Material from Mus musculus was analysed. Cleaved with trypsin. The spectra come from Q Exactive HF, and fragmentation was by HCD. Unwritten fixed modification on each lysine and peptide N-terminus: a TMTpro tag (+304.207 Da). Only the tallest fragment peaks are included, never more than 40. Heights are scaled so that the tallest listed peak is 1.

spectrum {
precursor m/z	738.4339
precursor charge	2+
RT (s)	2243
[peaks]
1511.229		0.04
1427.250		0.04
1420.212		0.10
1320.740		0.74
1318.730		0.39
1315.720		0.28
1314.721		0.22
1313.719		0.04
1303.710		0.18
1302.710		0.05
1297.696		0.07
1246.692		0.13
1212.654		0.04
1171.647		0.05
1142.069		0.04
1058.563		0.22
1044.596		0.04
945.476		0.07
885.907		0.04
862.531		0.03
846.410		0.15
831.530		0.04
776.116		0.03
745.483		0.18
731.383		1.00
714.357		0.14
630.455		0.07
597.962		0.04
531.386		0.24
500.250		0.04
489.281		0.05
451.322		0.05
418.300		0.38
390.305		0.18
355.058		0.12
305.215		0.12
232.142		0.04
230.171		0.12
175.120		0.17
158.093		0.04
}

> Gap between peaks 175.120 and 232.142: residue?
A difference of 57.022 is observed; it matches glycine (G), residue mass 57.021.

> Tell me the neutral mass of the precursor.
The neutral mass is 1474.853 Da, from (m/z − 1.00728) × 2.

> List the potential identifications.
LLVDNQGLSGR
Conf.: 0.99
Lower-ranked matches: none in contention

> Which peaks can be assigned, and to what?
y1 = 175.120, y2 = 232.142, y5 = 489.281, y7 = 731.383, y8 = 846.410, y9 = 945.476, y10 = 1058.563, b1 = 418.300, b2 = 531.386, b3 = 630.455, b4 = 745.483, b7 = 1044.596, y1-NH3 = 158.093, y7-NH3 = 714.357, a1 = 390.305, cleaved tag = 305.215

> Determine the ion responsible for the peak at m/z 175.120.
For m/z 175.120, the assignment is y1: the last residue (R), charge 1+.

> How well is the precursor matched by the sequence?
Theory gives m/z 738.4287; the error is then +7.1 ppm.

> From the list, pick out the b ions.
b1, b2, b3, b4 and b7.

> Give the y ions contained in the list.
y1, y2, y5, y7, y8, y9 and y10.